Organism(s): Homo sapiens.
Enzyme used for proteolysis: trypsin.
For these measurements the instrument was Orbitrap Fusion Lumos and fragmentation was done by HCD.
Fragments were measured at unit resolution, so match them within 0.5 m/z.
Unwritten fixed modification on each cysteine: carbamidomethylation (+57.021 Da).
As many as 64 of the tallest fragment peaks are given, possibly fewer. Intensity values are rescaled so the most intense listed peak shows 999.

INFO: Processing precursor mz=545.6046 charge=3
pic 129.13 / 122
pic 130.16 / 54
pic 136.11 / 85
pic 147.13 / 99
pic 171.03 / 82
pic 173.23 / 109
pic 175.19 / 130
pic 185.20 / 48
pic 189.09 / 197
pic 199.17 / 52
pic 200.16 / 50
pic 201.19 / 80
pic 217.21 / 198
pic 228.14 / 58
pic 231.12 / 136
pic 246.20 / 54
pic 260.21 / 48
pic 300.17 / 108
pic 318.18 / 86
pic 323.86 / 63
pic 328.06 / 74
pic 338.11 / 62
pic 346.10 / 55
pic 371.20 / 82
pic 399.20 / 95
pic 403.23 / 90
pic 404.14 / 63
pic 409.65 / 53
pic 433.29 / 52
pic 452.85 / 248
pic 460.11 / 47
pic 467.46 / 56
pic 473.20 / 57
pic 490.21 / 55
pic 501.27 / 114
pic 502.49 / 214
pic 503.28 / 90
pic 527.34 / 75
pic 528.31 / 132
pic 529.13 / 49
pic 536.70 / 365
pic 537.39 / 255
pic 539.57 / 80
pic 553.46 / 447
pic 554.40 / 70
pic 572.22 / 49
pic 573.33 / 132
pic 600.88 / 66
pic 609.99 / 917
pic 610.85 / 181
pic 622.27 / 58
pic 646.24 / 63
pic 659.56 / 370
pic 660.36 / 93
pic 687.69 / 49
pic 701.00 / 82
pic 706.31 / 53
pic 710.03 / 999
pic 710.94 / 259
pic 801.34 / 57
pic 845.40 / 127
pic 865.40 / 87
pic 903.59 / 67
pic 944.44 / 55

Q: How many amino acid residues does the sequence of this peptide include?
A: Length: 15 residues.

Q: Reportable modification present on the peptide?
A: No, none.

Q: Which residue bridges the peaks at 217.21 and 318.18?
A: Gap of 100.97 observed, consistent with residue mass 101.05 for threonine (T).

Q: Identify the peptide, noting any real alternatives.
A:
#1 SETVITSVGDEEGRR - 99%

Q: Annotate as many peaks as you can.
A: y13++ = 710.03; y11++ = 609.99; y10++ = 553.46; y12++ = 659.56; b2 = 217.21; a2 = 189.09; y1 = 175.19; b3-H2O = 300.17; b4-H2O = 399.20; b3 = 318.18; y3-NH3 = 371.20; y13-H2O++ = 701.00; y5++ = 323.86; y5 = 646.24

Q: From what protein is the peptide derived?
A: Dickkopf-related protein 3 (DKK3, Q9UBP4), residues 129 to 143.

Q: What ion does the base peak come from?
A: m/z: 710.03 | Ion: y13++ | Description: the last 13 residues (TVITSVGDEEGRR), charge 2+

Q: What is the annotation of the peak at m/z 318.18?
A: The signal at m/z 318.18 is annotated b3: the first 3 residues (SET), charge 1+.